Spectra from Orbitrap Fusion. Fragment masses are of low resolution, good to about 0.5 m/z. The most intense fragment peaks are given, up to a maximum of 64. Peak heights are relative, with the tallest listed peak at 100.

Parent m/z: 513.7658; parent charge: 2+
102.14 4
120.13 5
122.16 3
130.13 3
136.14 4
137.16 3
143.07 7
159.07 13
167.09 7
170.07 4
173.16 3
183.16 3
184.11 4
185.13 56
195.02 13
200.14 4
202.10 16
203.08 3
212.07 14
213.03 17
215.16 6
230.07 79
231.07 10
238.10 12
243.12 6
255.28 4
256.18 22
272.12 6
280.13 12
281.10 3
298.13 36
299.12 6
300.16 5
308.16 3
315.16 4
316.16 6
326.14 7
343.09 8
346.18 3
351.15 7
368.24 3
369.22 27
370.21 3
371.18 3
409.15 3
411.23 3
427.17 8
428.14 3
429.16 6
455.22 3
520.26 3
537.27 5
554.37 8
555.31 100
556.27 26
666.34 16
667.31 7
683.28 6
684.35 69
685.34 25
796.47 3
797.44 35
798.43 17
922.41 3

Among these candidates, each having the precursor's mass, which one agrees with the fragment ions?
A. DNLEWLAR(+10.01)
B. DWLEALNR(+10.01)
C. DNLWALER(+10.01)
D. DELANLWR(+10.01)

Select A (DNLEWLAR(+10.01)). b and y ions that find a matching peak: 8 for A, 2 for B, 6 for C and 4 for D.

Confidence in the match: confident, 99%
Peaks accounted for: 159.07 = imm(W), 167.09 = y1-H2O, 185.13 = y1, 202.10 = a2, 212.07 = b2-H2O, 213.03 = b2-NH3, 230.07 = b2, 238.10 = y2-H2O, 256.18 = y2, 315.16 = a3, 326.14 = b3-NH3, 343.09 = b3, 351.15 = y3-H2O, 369.22 = y3, 370.21 = y3 isotope, 455.22 = b4-NH3, 537.27 = y4-H2O, 555.31 = y4, 556.27 = y4 isotope, 666.34 = y5-H2O, 684.35 = y5, 685.34 = y5 isotope, 797.44 = y6, 798.43 = y6 isotope